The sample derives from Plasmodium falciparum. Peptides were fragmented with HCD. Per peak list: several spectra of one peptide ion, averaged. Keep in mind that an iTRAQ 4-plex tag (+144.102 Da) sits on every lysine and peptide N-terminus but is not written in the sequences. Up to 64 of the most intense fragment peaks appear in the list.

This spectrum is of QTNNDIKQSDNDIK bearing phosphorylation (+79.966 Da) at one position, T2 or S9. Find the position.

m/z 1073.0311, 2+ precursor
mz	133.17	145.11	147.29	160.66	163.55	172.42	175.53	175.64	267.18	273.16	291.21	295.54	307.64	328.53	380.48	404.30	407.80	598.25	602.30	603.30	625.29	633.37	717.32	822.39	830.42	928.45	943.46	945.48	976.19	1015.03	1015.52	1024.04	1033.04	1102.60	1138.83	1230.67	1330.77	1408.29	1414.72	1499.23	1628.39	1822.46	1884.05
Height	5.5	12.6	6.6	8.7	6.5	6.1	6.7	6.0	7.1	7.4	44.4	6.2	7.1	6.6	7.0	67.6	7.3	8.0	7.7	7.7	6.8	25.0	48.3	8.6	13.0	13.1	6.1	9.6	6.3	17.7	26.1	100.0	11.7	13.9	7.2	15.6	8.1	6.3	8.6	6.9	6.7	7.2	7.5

Putting the modification on S9 matches b5 at 717.32, b7 at 1102.60 and b8 at 1230.67; putting it on T2 does not. site: S9 | peptide: QTNNDIKQS[Phospho]DNDIK.

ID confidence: 0.99
Ion assignments:
291.21,y1 +K
404.30,y2 +I
633.37,y4 +ND
273.16,b1 +Q
602.30,b4 +TNN
717.32,b5 +D
830.42,b6 +I
1102.60,b7 +K
1230.67,b8 +Q
945.48,y7-H3PO4
1330.77,y9-H3PO4
1414.72,b10-H3PO4
822.39,b12-H3PO4 2+
1024.04,parent-H3PO4 2+
145.11,tag ion